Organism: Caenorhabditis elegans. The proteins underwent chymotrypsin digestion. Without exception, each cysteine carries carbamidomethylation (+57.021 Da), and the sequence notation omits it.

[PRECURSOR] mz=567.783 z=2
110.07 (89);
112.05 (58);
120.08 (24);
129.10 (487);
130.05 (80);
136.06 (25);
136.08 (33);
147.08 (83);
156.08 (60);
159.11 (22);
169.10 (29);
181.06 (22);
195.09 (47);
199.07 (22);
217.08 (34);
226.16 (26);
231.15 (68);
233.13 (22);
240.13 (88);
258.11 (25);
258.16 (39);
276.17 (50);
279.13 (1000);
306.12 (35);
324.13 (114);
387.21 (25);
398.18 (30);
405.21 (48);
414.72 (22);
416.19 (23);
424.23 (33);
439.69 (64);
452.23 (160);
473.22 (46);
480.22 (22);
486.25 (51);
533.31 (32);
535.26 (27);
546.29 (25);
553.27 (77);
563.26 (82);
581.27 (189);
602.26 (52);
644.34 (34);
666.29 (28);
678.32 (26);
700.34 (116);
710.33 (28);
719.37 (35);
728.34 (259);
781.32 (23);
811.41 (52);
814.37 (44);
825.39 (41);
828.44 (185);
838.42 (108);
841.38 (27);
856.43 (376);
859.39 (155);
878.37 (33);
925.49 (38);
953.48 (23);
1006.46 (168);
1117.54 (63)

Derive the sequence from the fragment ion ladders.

Converting the precursor at m/z 567.783 (2+) to neutral mass gives 1133.551 Da.

y ladder from the C-terminus, baseline water + proton = 19.018:
y2 279.13: +260.11 = a gap consistent with L/I + M(+15.99), or P + Y
y3 416.19: +137.06 = H
y4 473.22: +57.03 = G
y5 602.26: +129.04 = E
y7 859.39: +257.13 = a gap consistent with A + W, or E + K, or R + T
y8 1006.46: +147.07 = F
Between the last y ion and the whole peptide (MH+): 128.10 = K

Beginning at a proton (1.007), read the b ions from the N-terminus:
b2 276.17: +275.16 = a gap consistent with F + K
b3 405.21: +129.04 = E
b4 533.31: +128.10 = K
b 719.37: +186.06 = a gap consistent with W, or A + D, or E + G
b 856.43: +137.06 = H
b 953.48: +97.05 = P
From the last b ion to the whole peptide (MH+ - H2O): 163.07 = Y

Match = KFEKEGHPY, mass (calc.) = 1133.551 Da.

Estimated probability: 99%
Peak labels: 279.13 (y2), 416.19 (y3), 473.22 (y4), 602.26 (y5), 859.39 (y7), 1006.46 (y8), 276.17 (b2), 405.21 (b3), 533.31 (b4), 719.37 (b6), 856.43 (b7), 953.48 (b8), 398.18 (y3-H2O), 841.38 (y7-H2O), 258.16 (b2-H2O), 387.21 (b3-H2O), 644.34 (b5-H2O), 838.42 (b7-H2O), 828.44 (a7), 925.49 (a8), 195.09 (internal GH), 306.12 (internal EGH-H2O), 324.13 (internal EGH), 452.23 (internal KEGH), 110.07 (imm H), 120.08 (imm F), 136.08 (imm Y)